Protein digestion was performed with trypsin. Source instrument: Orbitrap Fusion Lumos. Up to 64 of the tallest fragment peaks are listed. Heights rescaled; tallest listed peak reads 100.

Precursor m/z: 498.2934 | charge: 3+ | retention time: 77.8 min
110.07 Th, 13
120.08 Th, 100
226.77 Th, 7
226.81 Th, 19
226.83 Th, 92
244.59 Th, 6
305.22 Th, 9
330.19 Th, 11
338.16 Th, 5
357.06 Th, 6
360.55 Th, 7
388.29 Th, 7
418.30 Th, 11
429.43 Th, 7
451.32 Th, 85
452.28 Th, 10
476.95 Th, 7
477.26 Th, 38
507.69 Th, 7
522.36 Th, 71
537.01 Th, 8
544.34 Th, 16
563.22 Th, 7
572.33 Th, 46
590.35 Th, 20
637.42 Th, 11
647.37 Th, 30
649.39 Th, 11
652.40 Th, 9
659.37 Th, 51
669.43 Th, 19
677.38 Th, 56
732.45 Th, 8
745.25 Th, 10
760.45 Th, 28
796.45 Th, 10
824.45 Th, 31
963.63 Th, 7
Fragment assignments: 120.08 = F immonium; 451.32 = y1; 522.36 = y2; 677.38 = b4; 659.37 = b4-H2O; 572.33 = b3-H2O; 477.26 = b2; 824.45 = b5; 590.35 = b3; 669.43 = y3; 649.39 = a4; 796.45 = a5; 305.22 = intact tag; 652.40 = y3-NH3
ID: (tmtpro)-GDLSFFAK(tmtpro)
Reliability: 0.99
Chemical formula: C58[13C]14H111N11[15N]4O18; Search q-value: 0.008; Order not fixed by the main ion series: G1-D2